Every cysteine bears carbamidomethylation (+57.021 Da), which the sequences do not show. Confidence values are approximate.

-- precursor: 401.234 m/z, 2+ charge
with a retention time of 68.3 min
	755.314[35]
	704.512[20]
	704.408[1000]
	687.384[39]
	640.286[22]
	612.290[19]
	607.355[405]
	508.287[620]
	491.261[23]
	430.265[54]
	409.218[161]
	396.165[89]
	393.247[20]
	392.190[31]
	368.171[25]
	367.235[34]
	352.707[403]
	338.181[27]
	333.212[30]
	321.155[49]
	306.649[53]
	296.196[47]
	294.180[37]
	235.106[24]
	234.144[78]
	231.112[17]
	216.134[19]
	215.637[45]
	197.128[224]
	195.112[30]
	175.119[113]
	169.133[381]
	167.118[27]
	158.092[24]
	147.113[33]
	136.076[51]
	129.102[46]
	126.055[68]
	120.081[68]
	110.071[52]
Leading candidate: PPVVAYR 0.99
Mods: none; Formula: C38H60N10O9; Calculated monoisotopic mass: 800.4545 Da; Share of listed intensity explained: 83%; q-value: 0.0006
Fragment matches:
136.076,immonium Y
158.092,y1-17
167.118,a2
169.133,PV-28 internal
175.119,y1
195.112,b2
197.128,PV internal
235.106,AY internal
294.180,b3
296.196,PVV internal
321.155,y2-17
338.181,y2
352.707,y6(2+)
367.235,PVVA internal
392.190,y3-17
393.247,b4
409.218,y3
491.261,y4-17
508.287,y4
607.355,y5
687.384,y6-17
704.408,y6

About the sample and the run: Protease used: trypsin. The peptide ions were fragmented by HCD.